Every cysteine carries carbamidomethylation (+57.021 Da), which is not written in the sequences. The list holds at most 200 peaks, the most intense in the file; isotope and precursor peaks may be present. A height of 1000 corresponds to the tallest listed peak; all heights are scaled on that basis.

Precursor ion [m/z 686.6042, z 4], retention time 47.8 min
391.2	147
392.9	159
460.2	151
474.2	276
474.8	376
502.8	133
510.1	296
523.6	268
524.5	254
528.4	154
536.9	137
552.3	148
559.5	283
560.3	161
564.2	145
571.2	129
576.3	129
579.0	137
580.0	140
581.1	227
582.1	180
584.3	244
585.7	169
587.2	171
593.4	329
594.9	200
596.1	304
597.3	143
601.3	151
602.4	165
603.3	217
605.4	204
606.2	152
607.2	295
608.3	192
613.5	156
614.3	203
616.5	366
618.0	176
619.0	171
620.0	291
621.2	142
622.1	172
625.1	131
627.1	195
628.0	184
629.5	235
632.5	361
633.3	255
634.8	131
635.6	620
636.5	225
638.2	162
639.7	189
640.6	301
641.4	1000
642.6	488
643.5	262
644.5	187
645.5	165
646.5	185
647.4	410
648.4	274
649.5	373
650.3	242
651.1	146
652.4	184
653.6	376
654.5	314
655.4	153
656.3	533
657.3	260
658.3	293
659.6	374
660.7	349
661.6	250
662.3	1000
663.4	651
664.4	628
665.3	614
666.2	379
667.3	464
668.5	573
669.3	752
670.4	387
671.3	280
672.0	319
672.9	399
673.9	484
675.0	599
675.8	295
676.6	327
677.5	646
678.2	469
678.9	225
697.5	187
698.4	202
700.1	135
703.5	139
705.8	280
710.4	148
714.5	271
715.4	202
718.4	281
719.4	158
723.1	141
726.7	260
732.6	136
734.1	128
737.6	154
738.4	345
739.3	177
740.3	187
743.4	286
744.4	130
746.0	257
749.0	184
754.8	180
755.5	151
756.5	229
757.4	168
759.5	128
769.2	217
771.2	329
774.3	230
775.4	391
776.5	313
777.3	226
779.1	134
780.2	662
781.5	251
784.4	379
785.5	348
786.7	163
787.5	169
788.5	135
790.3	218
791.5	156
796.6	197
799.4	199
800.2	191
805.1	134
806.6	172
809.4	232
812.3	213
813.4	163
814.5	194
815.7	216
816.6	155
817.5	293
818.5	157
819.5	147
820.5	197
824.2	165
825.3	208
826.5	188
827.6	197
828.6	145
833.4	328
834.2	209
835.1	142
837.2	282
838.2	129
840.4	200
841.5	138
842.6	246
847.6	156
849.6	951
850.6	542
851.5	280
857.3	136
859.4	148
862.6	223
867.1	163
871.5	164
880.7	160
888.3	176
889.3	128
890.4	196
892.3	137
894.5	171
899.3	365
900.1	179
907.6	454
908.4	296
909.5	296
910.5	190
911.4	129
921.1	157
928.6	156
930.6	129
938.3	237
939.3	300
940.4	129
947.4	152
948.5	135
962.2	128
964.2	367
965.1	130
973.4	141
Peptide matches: {"YVDRIHYVGQNEPELLVAHAYTR": "99%"}
Modifications: none; Elemental formula: C124H187N35O36; Precursor mass error: -0.0 ppm; Explained intensity: 9%; Backbone bonds with an ion: 7 of 22; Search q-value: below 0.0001; Protein's organism: Mus musculus; Precursor neutral mass: 2742.388 Da; Stretches of unproven order: Y1-H6, G9-E12, P13-L15, A18-R23
Matched peaks: 635.6 [y11(2+)]; 647.4 [y5 or b5]; 718.4 [y6]; 719.4 [y6+i]; 784.4 [b6]; 817.5 [y7]; 818.5 [y7+i]; 849.6 [y15(2+)]; 899.3 [y16(2+)]; 907.6 [b15(2+)]; 930.6 [y8]; 947.4 [b7]; 964.2 [b16(2+)]

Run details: Sample from Mus musculus. Sample conditions: material: pulmonary artery smooth muscle cells; genotype: BMPR2 mutant, PERK conditional knockout; treatment: hypoxia. The enzyme used for digestion was trypsin. The peptides were measured on Orbitrap Fusion ETD. Fragment m/z values are accurate only to about 0.5.